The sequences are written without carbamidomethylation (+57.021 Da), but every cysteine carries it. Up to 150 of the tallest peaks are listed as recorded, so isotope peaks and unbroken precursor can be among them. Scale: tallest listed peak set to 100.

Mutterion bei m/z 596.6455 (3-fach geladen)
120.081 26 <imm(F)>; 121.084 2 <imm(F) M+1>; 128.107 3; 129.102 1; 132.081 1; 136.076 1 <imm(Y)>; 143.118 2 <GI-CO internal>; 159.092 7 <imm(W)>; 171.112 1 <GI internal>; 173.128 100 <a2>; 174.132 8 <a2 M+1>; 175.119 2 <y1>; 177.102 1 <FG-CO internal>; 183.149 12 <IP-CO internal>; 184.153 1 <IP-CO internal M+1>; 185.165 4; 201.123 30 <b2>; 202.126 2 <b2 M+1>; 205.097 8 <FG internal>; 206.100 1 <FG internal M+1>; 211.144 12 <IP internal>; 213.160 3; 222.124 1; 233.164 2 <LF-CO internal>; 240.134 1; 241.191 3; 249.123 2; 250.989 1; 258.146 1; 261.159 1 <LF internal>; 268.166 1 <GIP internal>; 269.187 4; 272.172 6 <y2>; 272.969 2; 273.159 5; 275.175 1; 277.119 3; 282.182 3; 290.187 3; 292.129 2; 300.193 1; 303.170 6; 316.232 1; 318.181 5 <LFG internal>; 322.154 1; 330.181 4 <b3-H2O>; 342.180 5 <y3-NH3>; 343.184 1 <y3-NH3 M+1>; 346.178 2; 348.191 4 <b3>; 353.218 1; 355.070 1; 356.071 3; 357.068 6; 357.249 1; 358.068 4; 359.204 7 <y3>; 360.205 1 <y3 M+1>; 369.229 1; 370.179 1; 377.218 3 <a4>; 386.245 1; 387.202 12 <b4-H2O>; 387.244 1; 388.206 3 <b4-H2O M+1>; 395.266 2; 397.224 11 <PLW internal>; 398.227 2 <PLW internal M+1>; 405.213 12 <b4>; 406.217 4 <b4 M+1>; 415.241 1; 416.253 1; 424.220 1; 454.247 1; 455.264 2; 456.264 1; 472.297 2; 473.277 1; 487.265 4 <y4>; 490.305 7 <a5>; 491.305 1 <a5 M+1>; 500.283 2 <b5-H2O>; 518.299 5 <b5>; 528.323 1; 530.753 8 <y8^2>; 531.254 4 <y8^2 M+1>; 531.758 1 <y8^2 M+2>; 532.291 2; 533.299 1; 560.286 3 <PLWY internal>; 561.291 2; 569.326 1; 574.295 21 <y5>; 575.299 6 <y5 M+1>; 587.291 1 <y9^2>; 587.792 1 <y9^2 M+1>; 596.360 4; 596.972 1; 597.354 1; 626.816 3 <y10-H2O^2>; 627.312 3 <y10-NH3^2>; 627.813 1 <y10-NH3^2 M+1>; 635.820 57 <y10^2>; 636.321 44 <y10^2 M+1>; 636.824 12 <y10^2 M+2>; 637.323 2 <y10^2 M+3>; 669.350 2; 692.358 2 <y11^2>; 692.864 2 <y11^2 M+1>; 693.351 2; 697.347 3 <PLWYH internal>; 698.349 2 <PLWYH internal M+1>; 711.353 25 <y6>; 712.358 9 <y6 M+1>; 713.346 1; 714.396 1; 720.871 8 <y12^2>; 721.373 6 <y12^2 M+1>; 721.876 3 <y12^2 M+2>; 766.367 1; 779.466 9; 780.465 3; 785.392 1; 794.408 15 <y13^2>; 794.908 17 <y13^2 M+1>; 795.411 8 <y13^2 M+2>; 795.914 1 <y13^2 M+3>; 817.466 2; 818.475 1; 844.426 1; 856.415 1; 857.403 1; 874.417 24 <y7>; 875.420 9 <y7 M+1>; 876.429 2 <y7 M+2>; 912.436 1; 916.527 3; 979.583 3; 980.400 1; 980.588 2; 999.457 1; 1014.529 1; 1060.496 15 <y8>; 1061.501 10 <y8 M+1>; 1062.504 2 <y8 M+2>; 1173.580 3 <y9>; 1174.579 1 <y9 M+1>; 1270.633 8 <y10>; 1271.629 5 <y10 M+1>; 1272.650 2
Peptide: SLFGIPLWYHSQSPR
Match confidence: almost certain
Calculated monoisotopic mass: 1786.9155 Da
Intensity explained: 83%
Protein match: SUN domain-containing protein 2 (SUN2, Q9UH99)
Measured neutral mass: 1786.915 Da

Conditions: Derived from Homo sapiens. Method used for fragmentation: HCD.